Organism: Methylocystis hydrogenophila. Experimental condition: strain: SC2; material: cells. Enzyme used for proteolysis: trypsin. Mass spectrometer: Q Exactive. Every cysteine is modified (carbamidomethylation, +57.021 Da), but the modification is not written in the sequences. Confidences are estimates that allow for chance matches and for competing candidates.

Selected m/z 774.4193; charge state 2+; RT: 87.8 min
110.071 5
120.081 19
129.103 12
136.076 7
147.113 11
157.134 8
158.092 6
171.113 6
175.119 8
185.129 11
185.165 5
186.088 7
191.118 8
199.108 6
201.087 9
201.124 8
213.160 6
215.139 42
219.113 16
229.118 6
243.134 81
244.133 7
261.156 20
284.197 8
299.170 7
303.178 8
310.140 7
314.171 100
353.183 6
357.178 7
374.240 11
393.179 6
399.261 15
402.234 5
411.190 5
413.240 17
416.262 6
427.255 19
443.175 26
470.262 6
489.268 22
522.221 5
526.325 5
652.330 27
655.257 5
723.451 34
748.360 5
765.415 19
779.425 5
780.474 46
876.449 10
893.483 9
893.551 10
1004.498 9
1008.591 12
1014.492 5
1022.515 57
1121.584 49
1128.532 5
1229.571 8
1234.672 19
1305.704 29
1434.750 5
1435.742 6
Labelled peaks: 147.113 [y1], 261.156 [y2], 374.240 [y3], 489.268 [y4], 652.330 [y5], 765.415 [y6], 1022.515 [y8], 1121.584 [y9], 1234.672 [y10], 1305.704 [y11], 1434.750 [y12], 243.134 [b2], 314.171 [b3], 427.255 [b4], 526.325 [b5], 129.103 [y1-18], 244.133 [y2-17], 876.449 [y7-17], 1004.498 [y8-18], 215.139 [a2], 399.261 [a4], 157.134 [int AL-28], 185.129 [int AL], 185.165 [int LV-28], 201.087 [int EA], 201.124 [int VE-28], 213.160 [int LV], 229.118 [int VE], 284.197 [int ALV], 357.178 [int VEQ], 413.240 [int EALV], 470.262 [int LVEQ], 136.076 [imm(Y)], 1435.742 [y12 isotope]
Call: IEALVEQLYDINK (secure, 99%)
Chemical formula: C70H114N16O23
Calculated monoisotopic mass: 1546.8243 Da
Mass error: -0.1 ppm
Cleavages seen: 11 of 12
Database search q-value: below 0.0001
Precursor neutral mass: 1546.824 Da